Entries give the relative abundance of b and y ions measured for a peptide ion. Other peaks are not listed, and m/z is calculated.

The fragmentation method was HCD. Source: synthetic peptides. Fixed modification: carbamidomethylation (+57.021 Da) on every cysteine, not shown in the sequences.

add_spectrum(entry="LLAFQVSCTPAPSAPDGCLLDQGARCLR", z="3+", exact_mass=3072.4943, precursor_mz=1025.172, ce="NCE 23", peak_list=[
    (175.12, 1, "y1"),
    (227.18, 11, "b2"),
    (298.21, 15, "b3"),
    (366.70, 1, "y6^2+"),
    (430.73, 4, "y7^2+"),
    (445.28, 5, "b4"),
    (488.24, 2, "y8^2+"),
    (544.79, 1, "y9^2+"),
    (573.34, 9, "b5"),
    (601.33, 1, "y10^2+"),
    (672.41, 15, "b6"),
    (681.34, 1, "y11^2+"),
    (709.85, 11, "y12^2+"),
    (759.44, 4, "b7"),
    (767.37, 1, "y13^2+"),
    (815.89, 11, "y14^2+"),
    (851.41, 3, "y15^2+"),
    (860.45, 8, "y7"),
    (894.93, 1, "y16^2+"),
    (919.47, 3, "b8"),
    (943.45, 24, "y17^2+"),
    (975.48, 1, "y8"),
    (978.97, 4, "y18^2+"),
    (1020.52, 8, "b9"),
    (1027.50, 100, "y19^2+"),
    (1078.02, 23, "y20^2+"),
    (1158.04, 22, "y21^2+"),
    (1188.61, 2, "b11"),
    (1201.55, 76, "y22^2+"),
    (1251.09, 32, "y23^2+"),
    (1315.12, 14, "y24^2+"),
    (1372.69, 1, "b13"),
    (1388.65, 4, "y25^2+"),
    (1418.70, 5, "y12"),
    (1424.17, 6, "y26^2+"),
    (1443.73, 1, "b14"),
    (1655.81, 1, "b16")
])

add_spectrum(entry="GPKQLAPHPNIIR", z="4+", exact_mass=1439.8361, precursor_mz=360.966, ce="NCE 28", peak_list=[
    (142.09, 1, "b3^2+"),
    (155.08, 3, "b2"),
    (175.12, 14, "y1"),
    (201.15, 1, "y3^2+"),
    (206.12, 1, "b4^2+"),
    (262.66, 1, "b5^2+"),
    (277.16, 1, "b8^3+"),
    (282.84, 1, "y7^3+"),
    (283.18, 6, "b3"),
    (288.20, 6, "y2"),
    (298.18, 2, "b6^2+"),
    (306.70, 9, "y5^2+"),
    (346.71, 1, "b7^2+"),
    (375.22, 22, "y6^2+"),
    (401.29, 3, "y3"),
    (411.24, 20, "b4"),
    (415.24, 2, "b8^2+"),
    (423.75, 25, "y7^2+"),
    (429.59, 1, "y11^3+"),
    (459.27, 4, "y8^2+"),
    (461.95, 1, "y12^3+"),
    (463.76, 1, "b9^2+"),
    (515.33, 6, "y4"),
    (515.81, 1, "y9^2+"),
    (520.79, 1, "b10^2+"),
    (524.32, 16, "b5"),
    (579.84, 1, "y10^2+"),
    (595.36, 5, "b6"),
    (612.38, 100, "y5"),
    (692.41, 1, "b7"),
    (692.41, 1, "y12^2+"),
    (749.44, 4, "y6"),
    (829.47, 1, "b8"),
    (846.49, 1, "y7")
])

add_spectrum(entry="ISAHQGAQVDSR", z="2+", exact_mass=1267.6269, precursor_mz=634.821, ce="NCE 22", peak_list=[
    (262.15, 100, "y2"),
    (377.18, 8, "y3"),
    (409.22, 32, "b4"),
    (476.25, 7, "y4"),
    (499.24, 49, "y9^2+"),
    (534.76, 37, "y10^2+"),
    (537.28, 28, "b5"),
    (578.28, 20, "y11^2+"),
    (604.30, 10, "y5"),
    (732.36, 42, "y7"),
    (793.40, 6, "b8"),
    (860.42, 32, "y8"),
    (1007.49, 80, "b10")
])

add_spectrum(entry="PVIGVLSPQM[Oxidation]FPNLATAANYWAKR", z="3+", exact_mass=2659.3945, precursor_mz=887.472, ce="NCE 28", peak_list=[
    (175.12, 14, "y1"),
    (197.13, 71, "b2"),
    (310.21, 30, "b3"),
    (367.23, 36, "b4"),
    (466.30, 53, "b5"),
    (579.39, 32, "b6"),
    (666.42, 39, "b7"),
    (738.39, 32, "y13^2+"),
    (908.47, 16, "y7"),
    (979.51, 22, "y8"),
    (998.00, 100, "y17^2+"),
    (1038.57, 14, "b10"),
    (1041.51, 70, "y18^2+"),
    (1080.56, 30, "y9"),
    (1098.06, 50, "y19^2+"),
    (1147.59, 20, "y20^2+"),
    (1151.60, 33, "y10"),
    (1176.10, 24, "y21^2+"),
    (1232.64, 20, "y22^2+"),
    (1475.78, 21, "y13")
])

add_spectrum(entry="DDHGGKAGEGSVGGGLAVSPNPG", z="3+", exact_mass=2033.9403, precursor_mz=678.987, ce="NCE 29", peak_list=[
    (173.09, 100, "y2"),
    (287.14, 4, "y3"),
    (368.12, 4, "b3"),
    (384.19, 13, "y4"),
    (471.22, 7, "y5"),
    (555.74, 4, "b12^2+"),
    (610.26, 3, "b6"),
    (641.28, 11, "b15^2+"),
    (697.82, 22, "b16^2+"),
    (733.34, 39, "b17^2+"),
    (782.87, 14, "b18^2+"),
    (826.39, 14, "b19^2+"),
    (874.91, 2, "b20^2+"),
    (931.93, 8, "b21^2+")
])